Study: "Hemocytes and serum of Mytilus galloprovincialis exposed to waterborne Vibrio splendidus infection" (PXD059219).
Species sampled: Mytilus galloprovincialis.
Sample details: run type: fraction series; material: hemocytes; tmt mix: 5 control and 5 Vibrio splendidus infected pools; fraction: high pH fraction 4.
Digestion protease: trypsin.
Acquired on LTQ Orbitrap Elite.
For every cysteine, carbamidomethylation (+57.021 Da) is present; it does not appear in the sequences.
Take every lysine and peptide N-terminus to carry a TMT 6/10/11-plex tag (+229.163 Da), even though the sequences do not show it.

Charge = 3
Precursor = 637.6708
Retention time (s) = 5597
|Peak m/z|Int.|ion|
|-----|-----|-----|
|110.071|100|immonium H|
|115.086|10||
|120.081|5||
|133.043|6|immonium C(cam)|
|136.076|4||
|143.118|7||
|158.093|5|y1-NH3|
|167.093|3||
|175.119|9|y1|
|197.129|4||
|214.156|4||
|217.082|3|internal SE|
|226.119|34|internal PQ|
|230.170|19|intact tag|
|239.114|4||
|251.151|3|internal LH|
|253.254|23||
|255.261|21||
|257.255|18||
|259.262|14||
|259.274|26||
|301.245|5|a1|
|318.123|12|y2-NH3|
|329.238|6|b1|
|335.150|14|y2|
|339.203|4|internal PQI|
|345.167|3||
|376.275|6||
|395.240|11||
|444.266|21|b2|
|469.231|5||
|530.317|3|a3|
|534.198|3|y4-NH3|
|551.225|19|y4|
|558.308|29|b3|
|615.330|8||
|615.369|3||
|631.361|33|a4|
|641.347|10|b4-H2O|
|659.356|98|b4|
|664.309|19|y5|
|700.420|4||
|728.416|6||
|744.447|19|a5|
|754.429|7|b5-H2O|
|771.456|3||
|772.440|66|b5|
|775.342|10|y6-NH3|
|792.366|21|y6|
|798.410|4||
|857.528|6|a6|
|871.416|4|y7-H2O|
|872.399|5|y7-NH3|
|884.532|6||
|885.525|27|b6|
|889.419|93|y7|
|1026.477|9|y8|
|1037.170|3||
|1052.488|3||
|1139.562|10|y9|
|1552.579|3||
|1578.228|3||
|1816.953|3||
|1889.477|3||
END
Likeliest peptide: VDNTILHPQISECR (very strong)
Mods: only the fixed ones | Mass error: +1.2 ppm | Share of listed intensity explained: 77% | Taxon: Mytilus galloprovincialis | Neutral mass: 1909.991 Da | Residues the ladder does not order: S11-E12